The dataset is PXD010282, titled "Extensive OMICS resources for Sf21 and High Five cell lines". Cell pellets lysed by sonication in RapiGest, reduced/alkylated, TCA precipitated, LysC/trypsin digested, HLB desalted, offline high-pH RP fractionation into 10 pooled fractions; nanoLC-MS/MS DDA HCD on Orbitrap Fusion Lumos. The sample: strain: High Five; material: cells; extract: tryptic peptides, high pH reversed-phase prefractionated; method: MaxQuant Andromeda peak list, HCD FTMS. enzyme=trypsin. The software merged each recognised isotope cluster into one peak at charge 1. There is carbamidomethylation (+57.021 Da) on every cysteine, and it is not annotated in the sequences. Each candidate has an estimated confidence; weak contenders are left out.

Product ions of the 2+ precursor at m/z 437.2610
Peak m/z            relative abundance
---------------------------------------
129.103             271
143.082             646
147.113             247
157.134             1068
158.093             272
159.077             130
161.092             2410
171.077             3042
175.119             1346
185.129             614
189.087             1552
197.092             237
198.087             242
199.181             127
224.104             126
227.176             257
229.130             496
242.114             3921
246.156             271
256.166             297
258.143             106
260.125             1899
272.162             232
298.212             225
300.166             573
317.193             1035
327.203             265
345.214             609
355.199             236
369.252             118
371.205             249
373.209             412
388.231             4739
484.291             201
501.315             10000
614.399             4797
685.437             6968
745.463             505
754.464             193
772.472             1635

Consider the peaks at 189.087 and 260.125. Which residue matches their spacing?
The step is 71.038; alanine (A) has residue mass 71.037 and matches it.

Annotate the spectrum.
- 175.12: y1
- 246.16: y2
- 317.19: y3
- 388.23: y4
- 501.32: y5
- 614.40: y6
- 685.44: y7
- 772.47: y8
- 189.09: b2
- 260.13: b3
- 373.21: b4
- 158.09: y1-NH3
- 229.13: y2-NH3
- 300.17: y3-NH3
- 371.21: y4-NH3
- 484.29: y5-NH3
- 754.46: y8-H2O
- 171.08: b2-H2O
- 242.11: b3-H2O
- 355.20: b4-H2O
- 161.09: a2
- 345.21: a4
- 143.08: int. AA
- 157.13: int. AI-CO
- 159.08: int. SA
- 185.13: int. AI
- 199.18: int. IL-CO
- 227.18: int. IL
- 256.17: int. LAA
- 272.16: int. SAI
- 298.21: int. AIL
- 327.20: int. LAAA
- 369.25: int. AILA

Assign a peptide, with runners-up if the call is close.
TSAILAAAR
Certainty: confident
Other possibilities: none

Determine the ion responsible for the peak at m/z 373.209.
Identity of m/z 373.209: b4 - the first 4 residues (TSAI), charge 1+.

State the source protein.
Replication factor C subunit 4 (LOC118262316, A0A2H1VJU9, Spodoptera frugiperda), residues 78 to 86 (other genes whose proteins hold it: 1).

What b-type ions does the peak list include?
b2, b3 and b4.

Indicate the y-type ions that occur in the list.
y1, y2, y3, y4, y5, y6, y7 and y8.